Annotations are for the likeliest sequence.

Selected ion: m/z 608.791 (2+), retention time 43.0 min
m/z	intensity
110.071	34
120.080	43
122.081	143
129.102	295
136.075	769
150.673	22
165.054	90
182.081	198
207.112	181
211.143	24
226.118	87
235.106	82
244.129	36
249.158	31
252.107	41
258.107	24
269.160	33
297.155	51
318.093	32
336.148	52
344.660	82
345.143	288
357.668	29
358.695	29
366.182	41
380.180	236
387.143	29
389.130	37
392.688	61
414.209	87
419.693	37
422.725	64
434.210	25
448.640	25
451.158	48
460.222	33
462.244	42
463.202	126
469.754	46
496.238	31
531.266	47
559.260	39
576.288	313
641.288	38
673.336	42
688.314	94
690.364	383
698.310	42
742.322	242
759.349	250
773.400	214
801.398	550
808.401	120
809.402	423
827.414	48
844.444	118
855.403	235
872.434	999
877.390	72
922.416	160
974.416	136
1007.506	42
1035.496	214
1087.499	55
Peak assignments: y1 182.081; y2 345.143; y5 641.288; b2 211.143; b4 462.244; b5 576.288; b6 673.336; b7 801.398; b8 872.434; b9 1035.496; b5-17 559.260; b7-17^2 392.688; b8-17 855.403; a7 773.400; a8 844.444; a9 1007.506; int. AY-28 207.112; int. PQ 226.118; int. AY 235.106; int. NH 252.107; int. PQA 297.155; int. PNHN 463.202; int. PNHNPQ 688.314; immonium H 110.071; immonium Y 136.075
Potential peptides: {"LPNHNPQAYY": "99%"}
Mods: none
Intensity explained: 57%
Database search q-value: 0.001
Source protein: ATP-binding cassette sub-family C member 10 (ABCC10, Q5T3U5)
Location: 577-586
Observed mass: 1215.567 Da

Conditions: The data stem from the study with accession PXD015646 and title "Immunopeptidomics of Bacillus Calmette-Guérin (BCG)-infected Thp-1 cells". Recorded for this sample: organism: Homo sapiens infected with Mycobacterium bovis BCG; strain: THP-1; material: macrophage-like cells (PMA-differentiated); treatment: infection with BCG-GFP; extract: HLA class I-bound peptides (W6/32 immunoprecipitation); fraction: pooled odd HPLC fractions. Protease digestion: not performed. The mass spectrometer used for acquisition was Orbitrap Fusion Lumos.